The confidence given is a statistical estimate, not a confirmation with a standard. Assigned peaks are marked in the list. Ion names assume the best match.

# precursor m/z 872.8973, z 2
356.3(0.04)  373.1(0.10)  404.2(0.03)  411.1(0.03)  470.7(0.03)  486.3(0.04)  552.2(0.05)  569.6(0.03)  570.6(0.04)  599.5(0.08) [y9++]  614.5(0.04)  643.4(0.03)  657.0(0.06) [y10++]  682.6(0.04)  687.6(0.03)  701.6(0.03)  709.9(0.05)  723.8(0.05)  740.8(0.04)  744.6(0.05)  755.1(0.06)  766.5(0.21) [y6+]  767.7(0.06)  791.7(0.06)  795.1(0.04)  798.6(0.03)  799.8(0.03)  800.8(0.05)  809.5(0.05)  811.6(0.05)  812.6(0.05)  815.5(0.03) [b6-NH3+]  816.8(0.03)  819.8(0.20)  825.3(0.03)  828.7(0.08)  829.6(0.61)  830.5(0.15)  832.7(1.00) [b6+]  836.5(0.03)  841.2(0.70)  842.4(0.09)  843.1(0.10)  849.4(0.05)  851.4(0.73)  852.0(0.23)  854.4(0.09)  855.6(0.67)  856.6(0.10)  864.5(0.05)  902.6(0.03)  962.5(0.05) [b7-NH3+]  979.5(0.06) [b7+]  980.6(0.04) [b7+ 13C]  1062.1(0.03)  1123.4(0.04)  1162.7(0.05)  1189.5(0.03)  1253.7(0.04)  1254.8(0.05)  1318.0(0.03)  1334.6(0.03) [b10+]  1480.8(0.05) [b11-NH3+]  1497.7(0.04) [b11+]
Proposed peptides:
  [+43.0058]-M[+15.9949]LEDRQFPEEYTK (strong, 85%)
Elemental formula: C75H113N19O27S
Precursor mass error: +1.5 ppm
Explained intensity: 23%
Bond coverage: 6 of 12
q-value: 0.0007
Order not shown by the fragments: M1-E3, R5-Q6, P8-E10, T12-K13

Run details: The biological source of the sample is Bacillus subtilis subsp. subtilis str. 168. Sample conditions: strain: 168 trp+; material: cells; extract: Lys-C digest; method: LTQ Orbitrap Elite, CID. Fragmentation | CID. Fragment tolerance: 0.5 m/z.